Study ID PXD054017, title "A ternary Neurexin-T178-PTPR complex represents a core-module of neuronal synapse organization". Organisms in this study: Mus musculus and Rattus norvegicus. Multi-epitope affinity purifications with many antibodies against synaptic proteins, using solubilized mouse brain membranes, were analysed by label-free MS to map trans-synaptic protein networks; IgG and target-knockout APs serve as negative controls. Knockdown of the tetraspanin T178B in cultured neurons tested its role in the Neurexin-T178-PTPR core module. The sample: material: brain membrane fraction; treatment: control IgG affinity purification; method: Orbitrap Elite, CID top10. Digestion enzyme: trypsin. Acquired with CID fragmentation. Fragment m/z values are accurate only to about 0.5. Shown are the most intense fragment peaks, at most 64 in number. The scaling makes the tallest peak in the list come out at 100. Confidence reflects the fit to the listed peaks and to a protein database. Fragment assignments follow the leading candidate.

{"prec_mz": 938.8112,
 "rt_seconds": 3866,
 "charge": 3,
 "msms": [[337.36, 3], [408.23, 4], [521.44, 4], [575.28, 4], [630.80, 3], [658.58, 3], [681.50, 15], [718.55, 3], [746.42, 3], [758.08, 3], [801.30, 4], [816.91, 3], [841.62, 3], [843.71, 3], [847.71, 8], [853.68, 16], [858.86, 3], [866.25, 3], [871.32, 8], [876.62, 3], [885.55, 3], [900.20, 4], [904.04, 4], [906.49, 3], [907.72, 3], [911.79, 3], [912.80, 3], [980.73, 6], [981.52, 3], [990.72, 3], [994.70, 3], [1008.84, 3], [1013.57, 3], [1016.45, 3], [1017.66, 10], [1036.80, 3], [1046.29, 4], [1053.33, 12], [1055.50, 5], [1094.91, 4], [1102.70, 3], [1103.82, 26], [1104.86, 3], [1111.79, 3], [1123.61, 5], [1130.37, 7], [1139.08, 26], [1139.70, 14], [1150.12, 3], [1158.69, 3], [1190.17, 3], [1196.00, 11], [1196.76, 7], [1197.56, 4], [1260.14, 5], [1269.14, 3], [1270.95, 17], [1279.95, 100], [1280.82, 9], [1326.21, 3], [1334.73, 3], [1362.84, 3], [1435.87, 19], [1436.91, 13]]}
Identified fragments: 980.73 -> y8+, 1435.87 -> y13+, 718.55 -> y13++, 1017.66 -> y18++, 1053.33 -> y19++ +A, 1103.82 -> y20++ +T, 1139.08 -> y21++ +A, 1196.00 -> y22++ +L, 1279.95 -> y24++ +PA, 1270.95 -> y24-H2O++, 847.71 -> y24-H2O+++, 337.36 -> b3-NH3+, 521.44 -> b5-NH3+, 876.62 -> b9-H2O+, 1123.61 -> b11-H2O+, 681.50 -> b13-H2O++, 853.68 -> b17++ or y24+++, 1436.91 -> y13+ iso1
Putative peptide: QQPALATALC[+57.0215]SHTPAASEYELSLDLK
Match probability: 0.90
Also possible: none found
Mods: carbamidomethylation on C10
Elemental formula: C122H196N32O42S
Precursor mass error: +7.5 ppm
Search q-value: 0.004